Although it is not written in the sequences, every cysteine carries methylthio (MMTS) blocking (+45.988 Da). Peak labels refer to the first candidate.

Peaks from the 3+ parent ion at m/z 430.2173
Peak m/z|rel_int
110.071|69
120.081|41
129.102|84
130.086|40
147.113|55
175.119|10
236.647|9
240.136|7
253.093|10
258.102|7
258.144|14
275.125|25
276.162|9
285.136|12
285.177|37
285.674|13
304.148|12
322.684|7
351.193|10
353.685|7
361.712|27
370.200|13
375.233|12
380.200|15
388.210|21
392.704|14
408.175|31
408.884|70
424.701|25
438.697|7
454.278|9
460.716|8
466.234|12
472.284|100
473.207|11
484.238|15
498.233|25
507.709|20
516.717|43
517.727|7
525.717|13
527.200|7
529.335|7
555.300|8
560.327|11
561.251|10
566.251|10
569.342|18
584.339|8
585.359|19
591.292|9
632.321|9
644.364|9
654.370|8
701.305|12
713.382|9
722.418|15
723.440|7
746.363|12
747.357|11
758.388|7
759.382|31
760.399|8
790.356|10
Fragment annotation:
m/z 110.071: Imm-H
m/z 120.081: Imm-F
m/z 129.102: y_1-H2O
m/z 130.086: y_1-NH3
m/z 147.113: y_1
m/z 351.193: b_3
m/z 424.701: b_7²⁺
m/z 498.233: b_4
m/z 555.300: y_4
m/z 654.370: y_5
Match: RGHM(ox)HVNFFK, 0.99
Mass error: +0.4 ppm; Share of listed intensity explained: 29%; Bonds covered: 6 of 9; Source protein: Steroid 17-alpha-hydroxylase/17,20 lyase (Cyp17a1, P11715); Position in protein: 46-55; Observed mass: 1287.630 Da; Order taken from the database: R1-H3

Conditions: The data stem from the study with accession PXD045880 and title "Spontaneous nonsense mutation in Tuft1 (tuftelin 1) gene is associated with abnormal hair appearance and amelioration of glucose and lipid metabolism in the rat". Species sampled: Rattus norvegicus. The sample: strain: BXH6 recombinant inbred; material: liver; genotype: wild type. Digestion enzyme: trypsin. MS2 spectra: HCD, acquired on Orbitrap Exploris 480.